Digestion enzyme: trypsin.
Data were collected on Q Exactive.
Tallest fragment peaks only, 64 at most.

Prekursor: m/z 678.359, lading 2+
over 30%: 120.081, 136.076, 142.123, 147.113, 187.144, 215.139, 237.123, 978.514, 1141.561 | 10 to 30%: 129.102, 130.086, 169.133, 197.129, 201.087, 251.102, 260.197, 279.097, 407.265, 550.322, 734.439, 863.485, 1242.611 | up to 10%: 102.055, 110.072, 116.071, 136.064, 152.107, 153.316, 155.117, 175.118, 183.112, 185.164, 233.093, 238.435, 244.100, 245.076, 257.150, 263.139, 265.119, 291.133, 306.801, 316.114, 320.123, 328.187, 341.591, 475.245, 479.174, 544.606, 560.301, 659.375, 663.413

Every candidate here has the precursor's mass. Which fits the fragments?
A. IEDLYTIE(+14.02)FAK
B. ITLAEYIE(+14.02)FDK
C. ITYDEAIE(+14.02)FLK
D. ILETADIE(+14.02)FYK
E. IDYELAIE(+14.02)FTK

Best fit: C

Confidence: 90%
Marked peaks:
147.113,y1
260.197,y2
407.265,y3
550.322,y4
663.413,y5
734.439,y6
863.485,y7
978.514,y8
1242.611,y10
215.139,b2
129.102,y1-H2O
130.086,y1-NH3
197.129,b2-H2O
187.144,a2
201.087,int EA
237.123,int TY-CO
245.076,int DE
251.102,int YD-CO
257.150,int IE(+14.02)
263.139,int E(+14.02)F-CO
265.119,int TY
279.097,int YD
291.133,int E(+14.02)F
316.114,int DEA
328.187,int AIE(+14.02)
479.174,int YDEA
102.055,imm. E
120.081,imm. F
136.076,imm. Y